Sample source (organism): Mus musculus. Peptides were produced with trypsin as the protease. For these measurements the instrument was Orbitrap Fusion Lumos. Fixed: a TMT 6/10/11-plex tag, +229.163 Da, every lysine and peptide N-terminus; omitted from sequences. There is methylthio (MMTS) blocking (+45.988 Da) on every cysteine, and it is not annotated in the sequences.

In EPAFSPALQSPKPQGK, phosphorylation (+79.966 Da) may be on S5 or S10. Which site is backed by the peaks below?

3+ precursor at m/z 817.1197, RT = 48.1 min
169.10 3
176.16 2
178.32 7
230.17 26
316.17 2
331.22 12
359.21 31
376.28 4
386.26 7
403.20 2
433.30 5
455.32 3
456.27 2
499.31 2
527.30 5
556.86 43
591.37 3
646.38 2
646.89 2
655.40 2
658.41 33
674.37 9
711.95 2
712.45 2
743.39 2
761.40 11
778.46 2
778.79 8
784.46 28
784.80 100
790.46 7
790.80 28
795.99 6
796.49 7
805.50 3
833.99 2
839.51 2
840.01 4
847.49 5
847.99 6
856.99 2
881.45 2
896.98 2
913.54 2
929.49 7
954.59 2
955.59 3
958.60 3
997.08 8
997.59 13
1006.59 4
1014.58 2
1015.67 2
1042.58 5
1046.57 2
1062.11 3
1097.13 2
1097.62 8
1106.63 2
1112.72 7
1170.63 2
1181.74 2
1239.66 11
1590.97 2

S10 is the site: EPAFSPALQS[Phospho]PKPQGK. Supporting ion data: b5 at 761.40, b7 at 929.49 and b8 at 1042.58. Fit: S10, not S5.

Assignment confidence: 99%
Fragment assignments: 169.10 = internal-PA, 230.17 = intact tag, 316.17 = internal-PAF, 331.22 = a1, 359.21 = b1, 376.28 = y1, 403.20 = internal-PAFS, 433.30 = y2, 455.32 = internal-PK, 456.27 = b2, 499.31 = a3, 527.30 = b3, 556.86 = y6^2, 591.37 = y7-H3PO4^2, 646.38 = a4, 655.40 = y8-H3PO4^2, 658.41 = y4, 674.37 = b4, 711.95 = y9-H3PO4^2, 712.45 = y9-H3PO4^2+i, 743.39 = b5-H2O, 761.40 = b5, 784.46 = parent-H3PO4^3, 795.99 = y11-H3PO4^2, 796.49 = y11-H3PO4^2+i, 839.51 = y12-H3PO4^2, 840.01 = y12-H3PO4^2+i, 847.49 = b12-H3PO4^2, 847.99 = b12-H3PO4^2+i, 929.49 = b7, 997.08 = y15-H3PO4^2, 997.59 = y15-H3PO4^2+i, 1014.58 = a8, 1015.67 = y5, 1042.58 = b8, 1112.72 = y6, 1170.63 = b9, 1181.74 = y7-H3PO4, 1239.66 = b10-H3PO4, 1590.97 = y11-H3PO4